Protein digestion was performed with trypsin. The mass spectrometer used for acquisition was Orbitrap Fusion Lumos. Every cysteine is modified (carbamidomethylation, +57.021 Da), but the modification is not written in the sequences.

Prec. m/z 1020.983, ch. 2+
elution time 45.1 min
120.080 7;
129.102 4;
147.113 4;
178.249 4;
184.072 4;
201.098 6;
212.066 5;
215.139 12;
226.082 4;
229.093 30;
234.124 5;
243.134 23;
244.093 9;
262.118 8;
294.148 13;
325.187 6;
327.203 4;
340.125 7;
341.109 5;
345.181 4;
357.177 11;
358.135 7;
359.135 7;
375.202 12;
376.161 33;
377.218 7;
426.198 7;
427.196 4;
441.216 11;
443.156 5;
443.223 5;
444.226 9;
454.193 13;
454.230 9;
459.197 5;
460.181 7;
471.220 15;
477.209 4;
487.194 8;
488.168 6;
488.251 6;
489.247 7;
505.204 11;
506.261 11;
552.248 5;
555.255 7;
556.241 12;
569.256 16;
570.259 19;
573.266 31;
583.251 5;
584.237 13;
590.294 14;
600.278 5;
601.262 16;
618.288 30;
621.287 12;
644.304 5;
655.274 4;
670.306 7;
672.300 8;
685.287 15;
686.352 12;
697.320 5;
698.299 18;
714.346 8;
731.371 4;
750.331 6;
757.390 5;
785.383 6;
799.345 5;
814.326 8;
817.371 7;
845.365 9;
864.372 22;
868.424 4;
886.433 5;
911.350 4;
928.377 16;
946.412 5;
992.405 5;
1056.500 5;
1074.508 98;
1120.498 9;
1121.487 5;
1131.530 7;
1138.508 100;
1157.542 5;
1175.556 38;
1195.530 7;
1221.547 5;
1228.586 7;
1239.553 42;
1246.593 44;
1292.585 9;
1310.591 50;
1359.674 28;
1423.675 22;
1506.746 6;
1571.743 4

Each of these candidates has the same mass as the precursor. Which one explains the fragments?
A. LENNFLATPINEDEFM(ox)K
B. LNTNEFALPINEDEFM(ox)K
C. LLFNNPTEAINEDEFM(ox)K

Candidate A, LENNFLATPINEDEFM(ox)K.

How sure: almost certain
Peak annotations:
m/z 1138.508: y9
m/z 1074.508: y9-CH4SO
m/z 1310.591: y11
m/z 1246.593: y11-CH4SO
m/z 1239.553: y10
m/z 1175.556: y10-CH4SO
m/z 376.161: NNF internal
m/z 618.288: b5
m/z 1359.674: y12-CH4SO
m/z 243.134: b2
m/z 1423.675: y12
m/z 864.372: y7-CH4SO
m/z 570.259: y4
m/z 698.299: PINEDE internal
m/z 928.377: y7
m/z 601.262: b5-NH3
m/z 569.256: PINED internal
m/z 685.287: y5
m/z 471.220: b4
m/z 590.294: a5
m/z 454.193: b4-NH3
m/z 294.148: y2
m/z 621.287: y5-CH4SO
m/z 375.202: NFL internal
m/z 215.139: a2
m/z 505.204: ENNF internal
m/z 357.177: b3
m/z 441.216: y3
m/z 506.261: y4-CH4SO
m/z 1120.498: y9-H2O
m/z 454.230: PINE internal
m/z 1292.585: y11-H2O
m/z 814.326: y6
m/z 714.346: b6-NH3
m/z 120.080: imm. F
m/z 489.247: NNFL internal
m/z 377.218: y3-CH4SO
m/z 340.125: ENN-H2O internal
m/z 358.135: ENN internal
m/z 1506.746: y13-CH4SO
m/z 750.331: y6-CH4SO
m/z 325.187: PIN internal
m/z 785.383: b7-NH3
m/z 1121.487: y9-NH3
m/z 886.433: b8-NH3
m/z 443.223: a4
m/z 1221.547: y10-H2O
m/z 600.278: b5-H2O
m/z 552.248: y4-H2O
m/z 129.102: y1-H2O
m/z 911.350: y7-NH3
m/z 147.113: y1
m/z 731.371: b6